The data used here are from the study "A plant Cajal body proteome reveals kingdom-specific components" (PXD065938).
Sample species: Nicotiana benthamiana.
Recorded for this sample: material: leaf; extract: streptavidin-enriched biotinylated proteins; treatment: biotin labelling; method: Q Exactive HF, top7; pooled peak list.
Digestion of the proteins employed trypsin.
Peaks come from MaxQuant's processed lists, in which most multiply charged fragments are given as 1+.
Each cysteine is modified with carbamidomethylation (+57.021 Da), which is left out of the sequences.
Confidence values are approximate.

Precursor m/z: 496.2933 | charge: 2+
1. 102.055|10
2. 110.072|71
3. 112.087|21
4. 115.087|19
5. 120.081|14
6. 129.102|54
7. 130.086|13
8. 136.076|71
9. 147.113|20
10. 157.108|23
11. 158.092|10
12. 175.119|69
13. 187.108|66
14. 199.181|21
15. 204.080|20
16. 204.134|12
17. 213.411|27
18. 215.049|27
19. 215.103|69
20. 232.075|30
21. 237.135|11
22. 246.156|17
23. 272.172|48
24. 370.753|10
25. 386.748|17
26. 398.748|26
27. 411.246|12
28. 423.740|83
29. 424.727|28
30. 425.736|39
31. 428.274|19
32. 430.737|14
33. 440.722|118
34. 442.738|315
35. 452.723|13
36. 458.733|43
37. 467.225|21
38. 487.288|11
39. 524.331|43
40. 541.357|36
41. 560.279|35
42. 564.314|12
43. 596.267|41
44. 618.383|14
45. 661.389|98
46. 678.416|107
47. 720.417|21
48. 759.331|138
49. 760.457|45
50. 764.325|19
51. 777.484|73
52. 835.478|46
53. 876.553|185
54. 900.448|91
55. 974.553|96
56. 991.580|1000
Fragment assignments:
175.119 y1
272.172 y2
428.274 y3
541.357 y4
678.416 y5
777.484 y6
876.553 y7
215.103 b2
564.314 b5
720.417 b6
157.108 y1-H2O
158.092 y1-NH3
411.246 y3-NH3
524.331 y4-NH3
661.389 y5-NH3
760.457 y6-NH3
187.108 a2
487.288 prec-H2O++
991.580 prec
110.072 Imm-H
112.087 Imm-R-NH3
Proposed sequence: DVVHLRPR (confident)
PTMs: none | Elemental formula: C43H74N16O11 | Precursor mass error: -0.3 ppm | Share of listed intensity explained: 56% | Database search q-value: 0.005 | Residues the ladder does not order: none